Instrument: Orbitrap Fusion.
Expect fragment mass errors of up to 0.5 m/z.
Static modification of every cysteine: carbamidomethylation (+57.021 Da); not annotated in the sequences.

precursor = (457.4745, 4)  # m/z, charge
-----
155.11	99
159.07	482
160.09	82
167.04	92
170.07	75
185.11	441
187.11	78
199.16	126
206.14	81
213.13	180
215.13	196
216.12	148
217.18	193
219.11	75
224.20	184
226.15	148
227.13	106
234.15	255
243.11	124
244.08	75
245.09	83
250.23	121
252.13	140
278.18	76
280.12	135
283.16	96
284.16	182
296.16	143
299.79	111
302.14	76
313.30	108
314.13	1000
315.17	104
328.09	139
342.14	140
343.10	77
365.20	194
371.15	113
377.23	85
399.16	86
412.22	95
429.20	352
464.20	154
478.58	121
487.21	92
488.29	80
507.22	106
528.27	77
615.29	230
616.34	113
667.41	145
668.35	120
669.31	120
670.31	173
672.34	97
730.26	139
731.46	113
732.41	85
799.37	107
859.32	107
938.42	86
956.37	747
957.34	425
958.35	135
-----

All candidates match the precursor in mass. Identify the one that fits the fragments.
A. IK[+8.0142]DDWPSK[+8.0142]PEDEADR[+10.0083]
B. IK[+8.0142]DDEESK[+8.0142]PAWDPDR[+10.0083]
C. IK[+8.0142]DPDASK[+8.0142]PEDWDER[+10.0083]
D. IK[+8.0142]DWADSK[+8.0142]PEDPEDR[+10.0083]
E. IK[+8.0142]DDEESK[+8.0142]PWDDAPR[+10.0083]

The answer is IK[+8.0142]DPDASK[+8.0142]PEDWDER[+10.0083], option C. How many b and y ions match? 8 for A, 8 for B, 13 for C, 9 for D and 6 for E.

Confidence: near certain, 99%
Assignments:
314.13: y2
956.37: y7
159.07: immonium W
185.11: y1
957.34: y7 isotope
429.20: y3
615.29: y4
215.13: y3^2+
365.20: b3
296.16: y2-H2O
730.26: y5
250.23: b2
478.58: y7^2+
616.34: y4 isotope
859.32: y6